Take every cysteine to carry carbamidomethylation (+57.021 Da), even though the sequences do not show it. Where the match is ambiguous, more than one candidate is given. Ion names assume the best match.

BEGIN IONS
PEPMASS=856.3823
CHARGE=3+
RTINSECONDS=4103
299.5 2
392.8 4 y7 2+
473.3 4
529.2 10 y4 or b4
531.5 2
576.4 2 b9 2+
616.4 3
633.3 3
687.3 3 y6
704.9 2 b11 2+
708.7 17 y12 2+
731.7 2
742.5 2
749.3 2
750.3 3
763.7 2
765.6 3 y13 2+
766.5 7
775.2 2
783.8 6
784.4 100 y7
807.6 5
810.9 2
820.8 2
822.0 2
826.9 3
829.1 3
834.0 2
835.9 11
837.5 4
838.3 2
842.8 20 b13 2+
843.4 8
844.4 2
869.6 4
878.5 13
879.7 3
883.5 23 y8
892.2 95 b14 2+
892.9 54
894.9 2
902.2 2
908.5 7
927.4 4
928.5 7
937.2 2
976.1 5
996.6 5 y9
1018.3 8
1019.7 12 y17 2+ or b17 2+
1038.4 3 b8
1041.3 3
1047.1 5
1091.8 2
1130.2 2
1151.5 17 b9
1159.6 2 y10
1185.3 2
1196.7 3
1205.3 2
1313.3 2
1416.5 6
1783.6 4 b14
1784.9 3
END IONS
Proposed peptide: CRN(+0.98)PAYCDIPCYLVPASPCPR
Probability correct: 0.85
Not ruled out: nothing close
PTMs: deamidation on N3; Elemental formula: C109H167N31O33S4; Monoisotopic mass: 2566.1225 Da; Precursor error: +1.0 ppm; Explained intensity: 59%; Bond coverage: 7 of 20; Organism: Nephila pilipes; Measured neutral mass: 2566.125 Da; Residues whose order the peaks leave open: C1-D8, P10-C11, A16-R21

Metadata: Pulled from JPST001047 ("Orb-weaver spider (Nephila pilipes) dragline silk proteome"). Sample species: Nephila pilipes. The protease used was trypsin. MS instrument: LTQ Orbitrap. Fragment tolerance: 0.5 m/z.